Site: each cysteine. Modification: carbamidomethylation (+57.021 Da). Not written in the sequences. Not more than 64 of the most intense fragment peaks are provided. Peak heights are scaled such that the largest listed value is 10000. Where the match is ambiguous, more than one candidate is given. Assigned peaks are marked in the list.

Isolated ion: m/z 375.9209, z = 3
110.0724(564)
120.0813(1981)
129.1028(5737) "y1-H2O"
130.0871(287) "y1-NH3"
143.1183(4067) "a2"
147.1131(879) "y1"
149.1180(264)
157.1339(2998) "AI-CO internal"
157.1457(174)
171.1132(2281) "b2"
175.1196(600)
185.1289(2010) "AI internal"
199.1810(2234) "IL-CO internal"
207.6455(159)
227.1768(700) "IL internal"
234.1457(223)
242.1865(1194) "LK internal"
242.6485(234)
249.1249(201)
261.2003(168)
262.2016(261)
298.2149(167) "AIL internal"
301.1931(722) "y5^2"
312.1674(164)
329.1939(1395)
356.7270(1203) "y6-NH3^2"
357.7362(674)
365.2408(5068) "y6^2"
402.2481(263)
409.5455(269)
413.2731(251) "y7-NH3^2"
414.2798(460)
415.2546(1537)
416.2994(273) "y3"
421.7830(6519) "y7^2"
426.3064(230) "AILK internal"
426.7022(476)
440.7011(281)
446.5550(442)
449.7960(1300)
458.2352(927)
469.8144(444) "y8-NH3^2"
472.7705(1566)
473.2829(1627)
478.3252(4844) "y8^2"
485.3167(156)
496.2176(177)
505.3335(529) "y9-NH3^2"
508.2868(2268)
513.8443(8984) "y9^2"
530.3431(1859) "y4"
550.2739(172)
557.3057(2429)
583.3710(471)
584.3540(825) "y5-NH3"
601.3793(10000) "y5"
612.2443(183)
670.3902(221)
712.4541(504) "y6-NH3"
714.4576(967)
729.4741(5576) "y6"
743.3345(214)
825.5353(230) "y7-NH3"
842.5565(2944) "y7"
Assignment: VAILKANLRK (0.99)
Calculated mass: 1124.7394 Da
Intensity explained: 76%
Bonds covered: 8 of 9
Species: Homo sapiens
Precursor neutral mass: 1124.741 Da

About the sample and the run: Taxonomy: Homo sapiens. enzyme=trypsin. Fragmentation mode: HCD.